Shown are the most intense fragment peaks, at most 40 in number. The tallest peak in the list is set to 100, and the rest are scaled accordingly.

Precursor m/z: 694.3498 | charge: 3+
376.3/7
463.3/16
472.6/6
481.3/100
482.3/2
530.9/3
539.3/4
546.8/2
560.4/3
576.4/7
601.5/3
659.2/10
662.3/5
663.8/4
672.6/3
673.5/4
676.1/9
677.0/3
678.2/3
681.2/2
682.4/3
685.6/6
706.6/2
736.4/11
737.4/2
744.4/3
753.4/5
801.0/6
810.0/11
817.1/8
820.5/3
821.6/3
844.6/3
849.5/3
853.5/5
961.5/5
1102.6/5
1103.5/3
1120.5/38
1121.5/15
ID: YFETQHQSVPQC(cam)LSK(tmt) (99%)
Formula: C89[13C]4H142N23[15N]O28S
Theoretical neutral mass: 2080.0251 Da
Mass error: +1.2 ppm
From protein: Vezatin (VEZT, Q9HBM0)
Position in protein: 401-415
Protein's organism: Homo sapiens
Neutral mass: 2080.028 Da
Fragment matches: 376.3 (y1), 463.3 (y2), 481.3 (y6++), 530.9 (y7++), 576.4 (y3), 673.5 (b11++), 736.4 (y4), 737.4 (y4 isotope), 753.4 (b12++), 810.0 (b13++), 821.6 (y12++), 853.5 (b14++), 961.5 (y6), 1120.5 (b9), 1121.5 (b9 isotope)

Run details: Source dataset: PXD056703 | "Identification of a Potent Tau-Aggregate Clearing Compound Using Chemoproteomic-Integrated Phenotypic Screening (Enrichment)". Sample from Homo sapiens. Experimental condition: strain: SH-SY5Y; material: cell lysate; extract: streptavidin enrichment of probe-labelled proteins. Digestion protease: trypsin. Mass spectrometer Orbitrap Fusion Lumos, fragmentation CID. Fragments were measured at unit resolution, so match them within 0.5 m/z.